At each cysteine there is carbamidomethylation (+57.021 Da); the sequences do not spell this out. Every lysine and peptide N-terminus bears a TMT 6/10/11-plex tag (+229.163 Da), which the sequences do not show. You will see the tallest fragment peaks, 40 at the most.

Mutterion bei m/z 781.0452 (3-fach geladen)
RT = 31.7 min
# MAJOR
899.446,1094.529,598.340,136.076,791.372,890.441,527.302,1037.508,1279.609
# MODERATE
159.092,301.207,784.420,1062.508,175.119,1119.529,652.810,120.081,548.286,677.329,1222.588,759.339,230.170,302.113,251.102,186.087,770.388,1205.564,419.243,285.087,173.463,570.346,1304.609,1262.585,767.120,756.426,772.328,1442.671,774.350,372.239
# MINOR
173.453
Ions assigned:
175.119 y1 +R
419.243 y3 +MI
548.286 y4 +E
677.329 y5 +E
791.372 y6 +N
890.441 y7 +V
1037.508 y8 +F
1094.529 y9 +G
1222.588 y10 +Q
1279.609 y11 +G
1442.671 y12 +Y
301.207 b1 +A
527.302 b3 +PE
598.340 b4 +A
784.420 b5 +W
899.446 b6 +D
1062.508 b7 +Y
1119.529 b8 +G
1304.609 b10 +QG
774.350 y6-NH3
1205.564 y10-NH3
1262.585 y11-NH3
570.346 a4
756.426 a5
186.087 int GQ
302.113 int WD
120.081 imm F
136.076 imm Y
159.092 imm W
230.170 cleaved tag
Call: APEAWDYGQGFVNEEMIR
Probability correct: 0.99
PTMs: only the fixed ones
Formula: C102[13C]4H154N25[15N]O32S
Matched intensity: 90%
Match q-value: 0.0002
Source protein: NADH-cytochrome b5 reductase 3 (CYB5R3, P00387)
Position in protein: 242-259
Precursor neutral mass: 2340.114 Da
Residues whose order the peaks leave open: P2-E3, M16-I17

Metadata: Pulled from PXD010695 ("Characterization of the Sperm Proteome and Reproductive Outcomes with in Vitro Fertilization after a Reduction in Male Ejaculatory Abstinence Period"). The sample originates from Homo sapiens. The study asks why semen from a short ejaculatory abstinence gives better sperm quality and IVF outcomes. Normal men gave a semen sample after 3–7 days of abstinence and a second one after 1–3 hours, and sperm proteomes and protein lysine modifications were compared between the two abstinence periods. Recorded for this sample: material: sperm from semen; clinical group: normal. Protein digestion was performed with trypsin. Fragmentation by HCD; spectra measured on Orbitrap Fusion.